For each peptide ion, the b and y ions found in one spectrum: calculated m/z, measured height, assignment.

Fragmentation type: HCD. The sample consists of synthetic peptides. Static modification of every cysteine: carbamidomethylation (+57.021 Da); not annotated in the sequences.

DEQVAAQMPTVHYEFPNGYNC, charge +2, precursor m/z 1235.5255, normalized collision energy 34
| 179.048 | 1801 | y1,
| 245.077 | 4299 | b2,
| 293.091 | 3401 | y2,
| 373.135 | 10000 | b3,
| 472.204 | 3999 | b4,
| 513.176 | 400 | y4,
| 543.241 | 2800 | b5,
| 614.278 | 2100 | b6,
| 724.272 | 5200 | y6,
| 742.337 | 800 | b7,
| 871.340 | 1899 | y7,
| 873.377 | 1100 | b8,
| 1300.505 | 1400 | y10,
| 1307.605 | 600 | b12,
| 1597.674 | 2200 | y13,
| 1599.711 | 900 | b14,
| 1728.714 | 500 | y14,
| 1746.779 | 900 | b15,
| 1998.847 | 400 | y17

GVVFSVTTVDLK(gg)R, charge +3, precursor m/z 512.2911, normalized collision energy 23
| 157.097 | 3000 | b2,
| 175.119 | 500 | y1,
| 256.166 | 2400 | b3,
| 323.188 | 200 | y4++,
| 372.722 | 400 | y5++,
| 403.234 | 400 | b4,
| 417.257 | 300 | y2,
| 423.246 | 200 | y6++,
| 473.769 | 1200 | y7++,
| 523.304 | 900 | y8++,
| 530.341 | 500 | y3,
| 566.820 | 3301 | y9++,
| 640.354 | 8999 | y10++,
| 645.368 | 2900 | y4,
| 680.877 | 900 | b12++,
| 689.888 | 10000 | y11++,
| 690.382 | 6699 | b7,
| 744.436 | 1300 | y5,
| 845.484 | 1200 | y6,
| 946.532 | 2400 | y7,
| 1045.600 | 300 | y8,
| 1132.632 | 500 | y9

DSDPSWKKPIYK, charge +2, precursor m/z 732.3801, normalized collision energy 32
| 147.113 | 2400 | y1,
| 203.066 | 600 | b2,
| 310.176 | 3000 | y2,
| 318.093 | 600 | b3,
| 415.146 | 200 | b4,
| 423.260 | 200 | y3,
| 481.795 | 400 | y7++,
| 502.178 | 400 | b5,
| 520.313 | 3301 | y4,
| 525.311 | 1000 | y8++,
| 573.837 | 10000 | y9++,
| 631.351 | 600 | y10++,
| 648.408 | 1500 | y5,
| 674.867 | 800 | y11++,
| 688.257 | 200 | b6,
| 776.503 | 1600 | y6,
| 944.447 | 600 | b8,
| 962.582 | 1000 | y7,
| 1041.500 | 200 | b9,
| 1049.614 | 1200 | y8,
| 1146.667 | 1200 | y9,
| 1154.584 | 400 | b10,
| 1317.647 | 300 | b11

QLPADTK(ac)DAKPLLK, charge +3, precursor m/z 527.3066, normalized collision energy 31
| 147.113 | 800 | y1,
| 242.150 | 800 | b2,
| 260.197 | 500 | y2,
| 335.237 | 300 | y6++,
| 470.334 | 1600 | y4,
| 477.803 | 300 | y8++,
| 528.327 | 700 | y9++,
| 585.840 | 1400 | y10++,
| 598.429 | 300 | y5,
| 621.359 | 1899 | y11++,
| 669.466 | 600 | y6,
| 669.885 | 10000 | y12++,
| 726.427 | 100 | y13++,
| 784.493 | 900 | y7,
| 954.598 | 400 | y8,
| 1055.646 | 300 | y9,
| 1170.673 | 500 | y10,
| 1241.710 | 200 | y11